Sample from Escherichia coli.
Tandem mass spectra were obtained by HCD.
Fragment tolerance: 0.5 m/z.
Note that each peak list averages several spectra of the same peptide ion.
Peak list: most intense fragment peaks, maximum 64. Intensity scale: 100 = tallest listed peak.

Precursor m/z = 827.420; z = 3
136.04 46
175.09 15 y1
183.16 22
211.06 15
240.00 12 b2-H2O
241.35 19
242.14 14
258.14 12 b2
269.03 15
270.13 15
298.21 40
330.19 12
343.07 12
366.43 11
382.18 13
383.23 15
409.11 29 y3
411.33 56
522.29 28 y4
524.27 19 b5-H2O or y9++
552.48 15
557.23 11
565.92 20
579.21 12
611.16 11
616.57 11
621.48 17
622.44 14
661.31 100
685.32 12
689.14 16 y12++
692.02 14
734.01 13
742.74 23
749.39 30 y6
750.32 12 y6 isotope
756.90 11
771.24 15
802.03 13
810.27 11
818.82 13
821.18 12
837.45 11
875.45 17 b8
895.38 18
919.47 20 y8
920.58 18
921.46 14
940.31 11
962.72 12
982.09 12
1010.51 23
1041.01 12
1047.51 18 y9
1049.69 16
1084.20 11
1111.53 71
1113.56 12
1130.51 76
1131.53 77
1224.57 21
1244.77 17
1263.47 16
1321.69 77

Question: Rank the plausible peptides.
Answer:
1) EQGINSVFTQLSEQGIQVLSM(+15.99)R (confidence 99%)

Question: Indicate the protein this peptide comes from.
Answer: Uncharacterized ABC transporter ATP-binding protein YadG (yadG, P36879), residues 265 to 286.